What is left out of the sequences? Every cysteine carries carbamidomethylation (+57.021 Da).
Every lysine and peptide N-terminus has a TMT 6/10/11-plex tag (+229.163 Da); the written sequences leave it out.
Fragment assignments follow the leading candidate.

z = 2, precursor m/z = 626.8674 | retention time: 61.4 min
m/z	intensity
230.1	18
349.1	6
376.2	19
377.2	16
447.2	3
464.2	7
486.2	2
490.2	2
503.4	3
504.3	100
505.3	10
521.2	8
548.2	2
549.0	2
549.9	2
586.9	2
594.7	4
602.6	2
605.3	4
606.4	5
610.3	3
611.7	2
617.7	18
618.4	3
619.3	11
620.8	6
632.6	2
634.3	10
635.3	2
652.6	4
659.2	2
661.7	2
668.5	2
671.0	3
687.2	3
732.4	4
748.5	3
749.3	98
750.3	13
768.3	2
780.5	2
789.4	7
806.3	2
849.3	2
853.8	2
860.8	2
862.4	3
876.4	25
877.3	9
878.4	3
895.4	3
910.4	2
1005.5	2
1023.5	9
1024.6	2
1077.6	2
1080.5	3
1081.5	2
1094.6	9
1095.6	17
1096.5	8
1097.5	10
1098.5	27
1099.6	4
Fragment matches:
  376.2 y1+
  504.3 y3+
  619.3 y4+
  732.4 y5+
  789.4 y6+
  876.4 y7+
  377.2 b1+
  464.2 b2+
  521.2 b3+
  634.3 b4+
  749.3 b5+
  806.3 b6+
  486.2 y3-H2O+
  349.1 a1+
  617.7 prec-H2O++
  505.3 y3+ M+1
  635.3 b4+ M+1
  750.3 b5+ M+1
Putative IDs:
  FSGLDGAK	99%
Modifications: only the fixed ones
Monoisotopic mass: 1251.7229 Da
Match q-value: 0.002
Source protein: Collagen alpha-1(I) chain (COL1A1, P02452)
Protein positions: 270-277
Precursor neutral mass: 1251.720 Da
Cleavage: one end was not made by the enzyme
Order taken from the database: none

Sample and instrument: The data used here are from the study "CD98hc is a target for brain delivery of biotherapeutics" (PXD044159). Derived from Homo sapiens. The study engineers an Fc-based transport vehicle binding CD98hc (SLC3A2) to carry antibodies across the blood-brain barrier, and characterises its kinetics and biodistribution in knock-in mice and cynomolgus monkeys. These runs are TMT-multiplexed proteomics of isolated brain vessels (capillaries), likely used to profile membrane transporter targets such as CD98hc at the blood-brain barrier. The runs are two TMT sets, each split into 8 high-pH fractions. enzyme=trypsin. Recorded with CID fragmentation (instrument: Orbitrap Fusion). Fragment m/z values are accurate only to about 0.5.